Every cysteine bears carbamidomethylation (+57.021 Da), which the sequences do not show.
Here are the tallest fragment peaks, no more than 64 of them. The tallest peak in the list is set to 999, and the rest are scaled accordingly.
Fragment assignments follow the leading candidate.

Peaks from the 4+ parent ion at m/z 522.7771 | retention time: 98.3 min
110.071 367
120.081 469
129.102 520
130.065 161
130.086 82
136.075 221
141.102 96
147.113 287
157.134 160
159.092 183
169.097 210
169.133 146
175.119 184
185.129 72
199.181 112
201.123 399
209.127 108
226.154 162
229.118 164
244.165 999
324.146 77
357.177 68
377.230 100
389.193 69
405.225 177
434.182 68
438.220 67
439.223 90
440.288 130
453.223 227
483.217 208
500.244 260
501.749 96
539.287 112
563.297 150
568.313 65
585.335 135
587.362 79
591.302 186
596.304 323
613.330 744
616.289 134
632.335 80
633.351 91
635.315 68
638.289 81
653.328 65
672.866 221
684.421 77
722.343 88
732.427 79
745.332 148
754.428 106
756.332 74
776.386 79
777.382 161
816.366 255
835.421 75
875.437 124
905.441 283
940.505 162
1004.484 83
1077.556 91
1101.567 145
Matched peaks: {"110.071": "imm H", "120.081": "b(2)-H2O^2", "129.102": "y(1)-H2O", "130.086": "y(1)-NH3", "141.102": "int. PA-CO", "147.113": "y(1)", "159.092": "imm W", "169.097": "int. PA", "226.154": "y(2)-H2O", "244.165": "y(2)", "324.146": "int. HW", "357.177": "int. ENL", "405.225": "int. PAVH", "440.288": "y(4)", "483.217": "b(4)-NH3", "500.244": "b(4)", "539.287": "y(8)^2", "585.335": "a(5)", "591.302": "int. PAVHW", "596.304": "b(5)-NH3", "613.330": "b(5)", "672.866": "y(11)^2", "754.428": "y(6)", "777.382": "int. PAVHWW", "940.505": "y(7)", "1077.556": "y(8)"}
Sequence: KQENLMPAVHWWQPVPK (99%)
Modifications: none | Monoisotopic mass: 2087.0775 Da | Explained intensity: 58% | Bond coverage: 9 of 16 | From protein: Inactive C-alpha-formylglycine-generating enzyme 2 (Sumf2, Q8BPG6) | Protein's organism: Mus musculus | Precursor neutral mass: 2087.079 Da | Residues the ladder does not order: K1-N4, P7-V9, W12-Q13, P14-V15
Probably co-isolated: SDHLTVVNAFEGWEEAKR (4+), giving y(1) 175.119, y(5) 632.335, b(6) 653.328, y(7) 875.437, y(8) 1004.484

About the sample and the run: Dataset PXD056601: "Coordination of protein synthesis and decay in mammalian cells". The sample was taken from Mus musculus. Protein digestion was performed with trypsin. Acquisition: HCD on Orbitrap Exploris 480.